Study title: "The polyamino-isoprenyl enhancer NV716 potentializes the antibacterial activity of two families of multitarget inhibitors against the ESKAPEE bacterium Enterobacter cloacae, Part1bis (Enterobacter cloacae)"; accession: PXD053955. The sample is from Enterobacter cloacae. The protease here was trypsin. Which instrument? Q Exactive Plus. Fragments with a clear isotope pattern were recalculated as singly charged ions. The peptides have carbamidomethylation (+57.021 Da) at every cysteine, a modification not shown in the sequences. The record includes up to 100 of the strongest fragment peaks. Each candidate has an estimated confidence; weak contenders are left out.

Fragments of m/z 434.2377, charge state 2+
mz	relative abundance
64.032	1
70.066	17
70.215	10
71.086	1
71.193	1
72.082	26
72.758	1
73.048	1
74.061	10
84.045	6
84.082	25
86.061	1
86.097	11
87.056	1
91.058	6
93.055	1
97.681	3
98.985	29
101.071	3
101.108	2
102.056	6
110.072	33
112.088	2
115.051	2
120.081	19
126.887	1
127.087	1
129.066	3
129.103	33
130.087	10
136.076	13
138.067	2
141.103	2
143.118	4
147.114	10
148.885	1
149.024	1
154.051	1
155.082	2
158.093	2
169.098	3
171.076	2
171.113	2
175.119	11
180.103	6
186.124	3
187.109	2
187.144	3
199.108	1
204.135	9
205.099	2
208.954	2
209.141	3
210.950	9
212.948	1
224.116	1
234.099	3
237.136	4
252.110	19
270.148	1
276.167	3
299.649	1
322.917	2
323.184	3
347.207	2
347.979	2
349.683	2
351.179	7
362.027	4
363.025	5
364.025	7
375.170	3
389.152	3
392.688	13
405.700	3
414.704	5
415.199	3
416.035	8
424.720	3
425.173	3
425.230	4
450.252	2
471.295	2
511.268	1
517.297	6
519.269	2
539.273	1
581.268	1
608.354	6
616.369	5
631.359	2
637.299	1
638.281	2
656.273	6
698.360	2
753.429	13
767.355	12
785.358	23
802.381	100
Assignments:
| m/z | ion |
|---|---|
| 147.11 | y(1) +K |
| 204.14 | y(2) +G |
| 517.30 | y(5) +VS[+27.9949]V |
| 616.37 | y(6) +V |
| 753.43 | y(7) +H |
| 115.05 | b(2) +GG |
| 252.11 | b(3) +H |
| 351.18 | b(4) +V |
| 450.25 | b(5) +V |
| 129.10 | y(1)-H2O |
| 130.09 | y(1)-NH3 |
| 186.12 | y(2)-H2O |
| 187.11 | y(2)-NH3 |
| 234.10 | b(3)-H2O |
| 87.06 | a(2) |
| 224.12 | a(3) |
| 323.18 | a(4) |
| 425.23 | precursor-H2O^2 |
| 72.08 | imm. V |
| 84.08 | imm. K-NH3 |
| 101.11 | imm. K |
| 110.07 | imm. H |
Call: GGHVVS[+27.9949]VGK
Estimated probability: 70%
Measured neutral mass: 866.461 Da